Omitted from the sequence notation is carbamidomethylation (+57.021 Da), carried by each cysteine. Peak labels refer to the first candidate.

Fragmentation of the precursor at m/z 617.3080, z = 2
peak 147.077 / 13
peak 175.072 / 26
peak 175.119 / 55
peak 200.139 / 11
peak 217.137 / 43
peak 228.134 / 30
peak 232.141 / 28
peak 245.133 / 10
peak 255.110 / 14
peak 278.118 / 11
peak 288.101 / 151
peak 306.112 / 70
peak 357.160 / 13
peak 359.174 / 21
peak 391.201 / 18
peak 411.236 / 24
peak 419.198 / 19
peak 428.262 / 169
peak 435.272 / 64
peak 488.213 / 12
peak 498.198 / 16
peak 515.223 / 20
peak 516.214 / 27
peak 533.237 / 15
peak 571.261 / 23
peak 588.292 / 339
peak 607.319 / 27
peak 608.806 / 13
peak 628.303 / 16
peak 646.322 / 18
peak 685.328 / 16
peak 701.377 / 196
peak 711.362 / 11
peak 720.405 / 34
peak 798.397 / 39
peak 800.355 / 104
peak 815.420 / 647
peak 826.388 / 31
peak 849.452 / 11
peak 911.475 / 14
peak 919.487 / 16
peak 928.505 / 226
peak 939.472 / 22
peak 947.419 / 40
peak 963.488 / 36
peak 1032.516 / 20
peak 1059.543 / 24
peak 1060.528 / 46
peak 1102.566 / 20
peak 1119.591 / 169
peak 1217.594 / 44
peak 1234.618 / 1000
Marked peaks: 147.077 a2, 175.072 b2, 175.119 y1, 200.139 int. IN-CO, 217.137 int. MI-CO, 228.134 int. IN, 232.141 y2, 245.133 int. MI, 278.118 a3, 288.101 b3-H2O, 306.112 b3, 357.160 int. CPV, 359.174 int. MIN, 391.201 a4, 411.236 y4-NH3, 419.198 b4, 428.262 y4, 515.223 b5-H2O, 516.214 b5-NH3, 533.237 b5, 571.261 y5-NH3, 588.292 y5, 646.322 b6, 701.377 y6, 798.397 y7-NH3, 815.420 y7, 911.475 y8-NH3, 928.505 y8, 1059.543 y9
Peptide: SSMINICPVGR
Confidence: confident, 99%
Mods: only the fixed ones | Elemental formula: C50H88N16O16S2 | Precursor error: +0.7 ppm | Share of listed intensity explained: 56% | Cleavages seen: 8 of 10 | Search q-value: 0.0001 | Precursor neutral mass: 1232.601 Da | Order taken from the database: P8-V9

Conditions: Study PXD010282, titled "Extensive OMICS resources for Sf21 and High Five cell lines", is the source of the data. Species listed for the study: Spodoptera frugiperda and Trichoplusia ni. Recorded for this sample: strain: High Five; material: cells; extract: tryptic peptides, high pH reversed-phase prefractionated; method: MaxQuant Andromeda peak list, HCD FTMS. The sample was digested using trypsin. Where isotope peaks gave a fragment's charge, it was converted to its singly charged m/z.